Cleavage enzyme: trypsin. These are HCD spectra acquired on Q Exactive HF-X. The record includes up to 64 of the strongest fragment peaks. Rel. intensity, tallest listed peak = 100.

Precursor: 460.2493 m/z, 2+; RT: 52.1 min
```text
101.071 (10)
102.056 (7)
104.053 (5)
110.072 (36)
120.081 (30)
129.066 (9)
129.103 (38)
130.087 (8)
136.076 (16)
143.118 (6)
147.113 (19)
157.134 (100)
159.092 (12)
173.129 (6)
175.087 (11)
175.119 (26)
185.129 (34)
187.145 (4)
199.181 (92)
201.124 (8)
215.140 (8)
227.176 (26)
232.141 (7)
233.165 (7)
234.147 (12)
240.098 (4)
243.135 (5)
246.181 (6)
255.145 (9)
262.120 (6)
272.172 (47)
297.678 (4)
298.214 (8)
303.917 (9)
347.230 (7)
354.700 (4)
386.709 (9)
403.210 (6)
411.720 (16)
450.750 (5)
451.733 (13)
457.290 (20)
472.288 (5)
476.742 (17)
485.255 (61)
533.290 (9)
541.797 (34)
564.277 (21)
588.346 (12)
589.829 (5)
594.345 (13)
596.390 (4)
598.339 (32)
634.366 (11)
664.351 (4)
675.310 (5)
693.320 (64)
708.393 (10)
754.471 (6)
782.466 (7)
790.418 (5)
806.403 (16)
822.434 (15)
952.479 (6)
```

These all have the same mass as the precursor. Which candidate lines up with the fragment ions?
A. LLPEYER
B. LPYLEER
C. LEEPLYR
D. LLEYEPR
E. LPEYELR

It is D, LLEYEPR. b and y ions that find a matching peak: 4 for A, 2 for B, 3 for C, 6 for D and 2 for E.

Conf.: firm
Labelled peaks:
Imm-E	102.06
Imm-Y	136.08
y1	175.12
a2	199.18
b2	227.18
y2-17	255.15
y2	272.17
parent-17^2	451.73
y4	564.28
y5-18	675.31
y5	693.32
y6	806.40
Likely interfering peptide: AILIFNNHGKPR, charge 3, m/z 460.60; its peaks: b2 185.13, b3 298.21, y4 457.29, y5 594.35, y6 708.39, y7 822.43